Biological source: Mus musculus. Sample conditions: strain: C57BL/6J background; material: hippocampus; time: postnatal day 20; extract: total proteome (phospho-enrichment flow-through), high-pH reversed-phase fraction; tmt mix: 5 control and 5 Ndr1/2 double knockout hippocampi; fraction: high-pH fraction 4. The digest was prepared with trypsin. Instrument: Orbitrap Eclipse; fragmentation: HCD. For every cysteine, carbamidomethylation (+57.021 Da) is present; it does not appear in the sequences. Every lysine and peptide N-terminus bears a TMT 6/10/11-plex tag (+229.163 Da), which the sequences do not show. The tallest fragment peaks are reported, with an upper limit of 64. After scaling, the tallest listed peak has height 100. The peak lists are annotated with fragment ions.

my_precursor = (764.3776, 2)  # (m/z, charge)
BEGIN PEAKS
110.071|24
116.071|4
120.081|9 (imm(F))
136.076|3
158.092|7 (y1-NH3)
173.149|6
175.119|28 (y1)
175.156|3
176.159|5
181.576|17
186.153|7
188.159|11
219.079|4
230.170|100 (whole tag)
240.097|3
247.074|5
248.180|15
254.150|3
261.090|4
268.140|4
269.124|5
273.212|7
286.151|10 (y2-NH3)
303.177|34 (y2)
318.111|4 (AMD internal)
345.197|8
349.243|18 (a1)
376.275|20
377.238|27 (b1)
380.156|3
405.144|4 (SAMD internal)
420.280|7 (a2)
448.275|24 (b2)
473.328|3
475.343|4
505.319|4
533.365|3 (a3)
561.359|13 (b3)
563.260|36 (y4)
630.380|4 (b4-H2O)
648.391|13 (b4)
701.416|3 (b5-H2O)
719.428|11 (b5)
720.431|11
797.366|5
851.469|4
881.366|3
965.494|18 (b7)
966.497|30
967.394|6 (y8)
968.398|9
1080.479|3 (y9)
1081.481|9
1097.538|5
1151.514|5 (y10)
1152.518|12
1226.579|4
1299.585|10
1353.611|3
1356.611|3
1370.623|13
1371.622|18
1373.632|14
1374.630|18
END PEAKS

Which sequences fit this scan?
FALSAMDMEQR
Certainty: 99%
Runners-up: nothing close

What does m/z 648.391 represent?
Identity of m/z 648.391: b4 - the first 4 residues (FALS), charge 1+.